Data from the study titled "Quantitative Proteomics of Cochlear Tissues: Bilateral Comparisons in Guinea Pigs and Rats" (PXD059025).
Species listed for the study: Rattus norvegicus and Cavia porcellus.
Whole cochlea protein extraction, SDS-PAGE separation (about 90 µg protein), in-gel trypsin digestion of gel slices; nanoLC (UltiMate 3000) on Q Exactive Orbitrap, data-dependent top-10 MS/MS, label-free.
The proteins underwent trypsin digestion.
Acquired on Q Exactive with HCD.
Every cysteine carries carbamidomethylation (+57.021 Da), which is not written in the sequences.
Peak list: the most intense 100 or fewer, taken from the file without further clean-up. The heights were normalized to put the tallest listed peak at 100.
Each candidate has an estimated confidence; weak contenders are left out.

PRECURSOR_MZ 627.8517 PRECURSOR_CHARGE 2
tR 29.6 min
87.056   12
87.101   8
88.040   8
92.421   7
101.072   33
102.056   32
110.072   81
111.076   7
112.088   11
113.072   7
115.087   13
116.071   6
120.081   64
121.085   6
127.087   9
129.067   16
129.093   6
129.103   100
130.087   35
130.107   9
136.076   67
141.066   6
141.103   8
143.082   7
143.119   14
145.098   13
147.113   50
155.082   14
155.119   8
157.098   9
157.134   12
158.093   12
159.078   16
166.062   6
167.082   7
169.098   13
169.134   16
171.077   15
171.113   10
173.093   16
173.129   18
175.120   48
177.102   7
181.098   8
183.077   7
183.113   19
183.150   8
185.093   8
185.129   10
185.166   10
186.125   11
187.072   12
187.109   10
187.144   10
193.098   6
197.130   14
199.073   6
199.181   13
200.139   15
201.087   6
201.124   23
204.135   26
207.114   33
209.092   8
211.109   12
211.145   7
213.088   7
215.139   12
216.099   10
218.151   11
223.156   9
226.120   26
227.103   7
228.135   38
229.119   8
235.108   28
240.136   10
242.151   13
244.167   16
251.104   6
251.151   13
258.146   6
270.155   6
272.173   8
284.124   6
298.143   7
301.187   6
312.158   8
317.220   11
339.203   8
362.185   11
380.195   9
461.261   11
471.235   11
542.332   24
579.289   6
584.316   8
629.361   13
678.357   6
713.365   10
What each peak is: 129.103 (y1-H2O), 110.072 (Imm-H), 120.081 (Imm-F), 147.113 (y1), 130.087 (y1-NH3), 101.072 (Imm-Q), 207.114 (a2), 102.056 (Imm-E), 235.108 (b2), 204.135 (y2), 542.332 (y5), 317.220 (y3), 186.125 (y2-H2O), 461.261 (y8++), 471.235 (b4), 362.185 (internal-HLE-H2O), 713.365 (b6), 187.109 (y2-NH3), 380.195 (internal-HLE), 130.107 (y1-H2O iso1), 584.316 (b5), 339.203 (internal-PQL), 111.076 (Imm-H iso1), 121.085 (Imm-F iso1)
Likeliest peptide: SFVHLEPQLGK (confidence 99%)
Chemical formula: C58H91N15O16; Calculated mass: 1253.6768 Da; Matched intensity: 41%; Backbone bonds with an ion: 8 of 10; Residues the ladder does not order: S1-F2, P7-Q8